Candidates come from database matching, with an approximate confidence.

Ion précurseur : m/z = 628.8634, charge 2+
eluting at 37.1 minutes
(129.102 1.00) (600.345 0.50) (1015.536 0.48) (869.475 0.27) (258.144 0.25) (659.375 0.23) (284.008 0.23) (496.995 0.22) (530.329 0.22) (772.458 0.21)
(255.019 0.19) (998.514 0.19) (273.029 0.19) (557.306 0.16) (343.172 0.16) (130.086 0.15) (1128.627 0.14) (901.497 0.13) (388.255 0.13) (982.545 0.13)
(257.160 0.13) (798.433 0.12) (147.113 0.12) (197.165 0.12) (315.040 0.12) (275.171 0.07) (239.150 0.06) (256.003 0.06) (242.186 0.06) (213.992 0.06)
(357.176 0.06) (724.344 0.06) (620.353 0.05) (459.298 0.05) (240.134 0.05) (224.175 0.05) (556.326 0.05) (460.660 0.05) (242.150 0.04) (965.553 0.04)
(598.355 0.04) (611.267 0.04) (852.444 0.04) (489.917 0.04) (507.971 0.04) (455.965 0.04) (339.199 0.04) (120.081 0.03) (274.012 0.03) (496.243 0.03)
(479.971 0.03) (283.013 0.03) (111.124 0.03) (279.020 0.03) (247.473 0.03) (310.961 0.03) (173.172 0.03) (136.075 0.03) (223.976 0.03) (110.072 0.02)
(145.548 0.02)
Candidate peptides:
1. KINELEAALQK	99%
Elemental formula: C55H97N15O18
Explained intensity: 60%
Cleavages seen: 10 of 10
Protein match: Protein Hook homolog 1 (HOOK1, Q9UJC3)
Organism: Homo sapiens
Neutral mass: 1255.712 Da
Order not shown by the fragments: none
What each peak is:
- 129.102: y1-H2O
- 130.086: y1-NH3
- 147.113: y1
- 224.175: b2-H2O
- 242.150: internal LQ
- 242.186: b2
- 257.160: y2-H2O
- 258.144: y2-NH3
- 275.171: y2
- 339.199: b3-NH3
- 357.176: internal INE
- 388.255: y3
- 530.329: y5
- 598.355: b5
- 620.353: parent-NH3(2+)
- 659.375: y6
- 772.458: y7
- 798.433: b7
- 852.444: b8-NH3
- 869.475: b8
- 901.497: y8
- 982.545: b9
- 998.514: y9-NH3
- 1015.536: y9
- 1128.627: y10

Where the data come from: The biological source of the sample is Homo sapiens. These are HCD spectra.